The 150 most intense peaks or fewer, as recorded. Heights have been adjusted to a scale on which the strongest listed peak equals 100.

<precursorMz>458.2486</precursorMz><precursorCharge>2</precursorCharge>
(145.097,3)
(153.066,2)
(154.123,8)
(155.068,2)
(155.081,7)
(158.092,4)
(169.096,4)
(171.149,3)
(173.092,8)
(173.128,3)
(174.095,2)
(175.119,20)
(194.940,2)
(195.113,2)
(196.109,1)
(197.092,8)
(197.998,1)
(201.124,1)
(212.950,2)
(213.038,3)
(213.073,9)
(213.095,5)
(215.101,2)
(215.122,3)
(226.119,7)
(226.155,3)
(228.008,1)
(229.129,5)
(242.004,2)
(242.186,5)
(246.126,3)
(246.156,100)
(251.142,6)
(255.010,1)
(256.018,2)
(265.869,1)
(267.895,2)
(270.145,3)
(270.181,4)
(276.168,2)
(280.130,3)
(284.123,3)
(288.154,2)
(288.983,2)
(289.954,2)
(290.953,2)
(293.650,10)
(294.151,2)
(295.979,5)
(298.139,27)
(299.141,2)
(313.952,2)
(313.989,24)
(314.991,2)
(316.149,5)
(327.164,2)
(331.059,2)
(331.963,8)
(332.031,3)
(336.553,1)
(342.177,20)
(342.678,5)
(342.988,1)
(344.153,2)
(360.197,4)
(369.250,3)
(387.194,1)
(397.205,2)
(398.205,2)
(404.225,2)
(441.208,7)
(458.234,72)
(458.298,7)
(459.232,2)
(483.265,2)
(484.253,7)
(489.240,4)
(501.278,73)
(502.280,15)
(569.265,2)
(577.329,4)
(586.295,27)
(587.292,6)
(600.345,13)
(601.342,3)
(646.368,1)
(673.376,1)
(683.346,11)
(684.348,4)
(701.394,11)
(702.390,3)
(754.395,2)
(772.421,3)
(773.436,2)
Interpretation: (ac)-TATVPQTR
Est. probability: 0.99
Alternative assignments: -
Calculated monoisotopic mass: 914.4821 Da
Mass error: +0.5 ppm
Protein match: RING-type E3 ubiquitin transferase (CHLRE_09g389450v5, A0A2K3DDL6)
Protein positions: 2-9
Stretches of unproven order: T1-A2
Assignments: 175.119 y1+, 276.168 y2+, 404.225 y3+, 501.278 y4+, 251.142 y4++, 600.345 y5+, 701.394 y6+, 215.101 b2+, 316.149 b3+, 158.092 y1-NH3+, 387.194 y3-NH3+, 483.265 y4-H2O+, 484.253 y4-NH3+, 197.092 b2-H2O+, 298.139 b3-H2O+, 397.205 b4-H2O+, 288.154 a3+, 327.164 PQT internal, 299.141 b3-H2O+ 13C, 502.280 y4+ 13C

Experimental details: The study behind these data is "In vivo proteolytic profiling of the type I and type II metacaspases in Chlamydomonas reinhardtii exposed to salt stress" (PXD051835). The specimen is from Chlamydomonas reinhardtii. Recorded for this sample: material: cells; extract: N-terminal peptides enriched by strong cation exchange; mix: wild type (light label) and metacaspase mutant (heavy label). Proteolytic enzyme: trypsin. The instrument was Q Exactive HF, and the fragmentation method was HCD.